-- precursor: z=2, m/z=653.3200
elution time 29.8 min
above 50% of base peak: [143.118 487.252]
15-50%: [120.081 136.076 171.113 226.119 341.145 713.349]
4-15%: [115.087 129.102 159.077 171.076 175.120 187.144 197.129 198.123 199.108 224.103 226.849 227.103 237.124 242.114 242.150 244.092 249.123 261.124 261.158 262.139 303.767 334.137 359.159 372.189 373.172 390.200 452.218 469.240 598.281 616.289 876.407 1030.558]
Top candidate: GLASTYPEPQDK [secure]
PTMs: none
Chemical formula: C57H88N14O21
Error: +0.5 ppm
Share of listed intensity explained: 81%
Source protein: Malic enzyme (Men-b, E1JIZ4)
Location: 564-575
Fragment assignments: 262.139 y2; 390.200 y3; 487.252 y4; 616.289 y5; 713.349 y6; 876.407 y7; 171.113 b2; 242.150 b3; 129.102 y1-H2O; 372.189 y3-H2O; 373.172 y3-NH3; 469.240 y4-H2O; 598.281 y5-H2O; 143.118 a2; 159.077 AS internal; 198.123 PQ-CO internal; 199.108 PE-CO internal; 226.119 PQ internal; 227.103 PE internal; 244.092 QD internal; 261.124 YP internal; 341.145 PQD internal; 452.218 PEPQ internal; 136.076 immonium Y

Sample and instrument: Taxon: Drosophila melanogaster. Sample details: extract: affinity pull-down. Proteolysis was carried out with trypsin. Recorded with HCD fragmentation (instrument: Q Exactive).